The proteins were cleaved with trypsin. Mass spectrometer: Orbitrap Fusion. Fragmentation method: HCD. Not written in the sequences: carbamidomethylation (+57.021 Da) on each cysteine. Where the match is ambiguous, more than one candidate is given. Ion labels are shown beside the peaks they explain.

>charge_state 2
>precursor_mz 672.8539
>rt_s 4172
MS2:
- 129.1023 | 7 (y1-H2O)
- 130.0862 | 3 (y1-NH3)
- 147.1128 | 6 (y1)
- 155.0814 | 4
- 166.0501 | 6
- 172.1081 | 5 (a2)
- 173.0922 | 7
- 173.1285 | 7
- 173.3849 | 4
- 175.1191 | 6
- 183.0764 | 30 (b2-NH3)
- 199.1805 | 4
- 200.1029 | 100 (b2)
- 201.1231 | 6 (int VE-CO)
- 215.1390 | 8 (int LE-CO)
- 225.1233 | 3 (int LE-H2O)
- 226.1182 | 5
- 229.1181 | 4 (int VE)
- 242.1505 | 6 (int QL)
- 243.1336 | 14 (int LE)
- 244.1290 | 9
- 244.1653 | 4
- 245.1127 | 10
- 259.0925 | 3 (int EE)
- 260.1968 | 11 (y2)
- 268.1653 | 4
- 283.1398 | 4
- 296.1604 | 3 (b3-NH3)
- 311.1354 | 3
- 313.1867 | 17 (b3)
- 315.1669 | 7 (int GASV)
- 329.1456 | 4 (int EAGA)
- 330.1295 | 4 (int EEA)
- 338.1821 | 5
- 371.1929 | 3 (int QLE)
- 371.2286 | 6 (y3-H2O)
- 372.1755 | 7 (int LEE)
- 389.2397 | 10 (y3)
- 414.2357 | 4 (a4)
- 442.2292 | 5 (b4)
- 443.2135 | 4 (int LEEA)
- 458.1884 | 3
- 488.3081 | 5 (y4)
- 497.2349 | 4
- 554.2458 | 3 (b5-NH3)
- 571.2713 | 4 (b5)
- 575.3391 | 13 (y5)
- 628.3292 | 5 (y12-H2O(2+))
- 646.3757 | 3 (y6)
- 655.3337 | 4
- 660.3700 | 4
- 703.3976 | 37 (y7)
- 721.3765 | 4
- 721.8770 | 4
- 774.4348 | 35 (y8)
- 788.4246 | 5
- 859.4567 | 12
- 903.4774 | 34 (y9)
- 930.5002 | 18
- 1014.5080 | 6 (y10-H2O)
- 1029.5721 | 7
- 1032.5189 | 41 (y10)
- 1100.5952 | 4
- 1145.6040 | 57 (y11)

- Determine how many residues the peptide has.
  13 amino acid residues.

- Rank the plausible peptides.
  1. AQLEEAGASVELK 99%